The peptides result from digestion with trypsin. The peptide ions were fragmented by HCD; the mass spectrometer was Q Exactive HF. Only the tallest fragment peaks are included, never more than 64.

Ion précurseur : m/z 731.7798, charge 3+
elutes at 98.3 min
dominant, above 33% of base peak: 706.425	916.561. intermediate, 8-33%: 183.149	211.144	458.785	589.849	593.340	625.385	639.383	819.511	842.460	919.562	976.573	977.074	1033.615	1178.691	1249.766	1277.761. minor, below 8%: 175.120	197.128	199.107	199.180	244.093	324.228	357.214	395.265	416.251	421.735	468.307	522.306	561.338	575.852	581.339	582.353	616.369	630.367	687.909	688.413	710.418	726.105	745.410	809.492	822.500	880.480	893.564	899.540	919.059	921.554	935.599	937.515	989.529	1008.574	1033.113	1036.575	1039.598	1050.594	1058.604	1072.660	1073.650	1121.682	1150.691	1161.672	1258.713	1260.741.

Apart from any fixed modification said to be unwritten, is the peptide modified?
No reportable modification.

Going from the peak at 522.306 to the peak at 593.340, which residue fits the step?
Here the gap is 71.034, a match for alanine (A) with its residue mass of 71.037.

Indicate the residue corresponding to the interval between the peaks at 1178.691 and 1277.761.
The gap comes to 99.070. The residue that fits is valine (V), residue mass 99.068.

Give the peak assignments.
y1 (175.120); PI-CO internal (183.149); PV internal (197.128); PI internal (211.144); GEG internal (244.093); PIL internal (324.228); b3 (357.214); PILA internal (395.265); y8++ (458.785); b8++ (468.307); y4 (522.306); b10++ (561.338); b11-NH3++ (581.339); b11++ (589.849); y5 (593.340); b12++ (639.383); b13++ (687.909); y6-H2O (688.413); y6 (706.425); p-NH3+++ (726.105); y7 (819.511); y8-NH3 (899.540); y8 (916.561); y17++ (919.059); y17++ isotope (919.562); b8 (935.599); y18++ (976.573); y18++ isotope (977.074); y19++ (1033.113); y19++ isotope (1033.615); y10 (1072.660); a11 (1150.691); b11-NH3 (1161.672); b11 (1178.691); a12 (1249.766); y12 (1258.713); b12-NH3 (1260.741); b12 (1277.761)

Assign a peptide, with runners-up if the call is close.
KIDLRPVLGEGVPILASFLR
P(correct): 0.99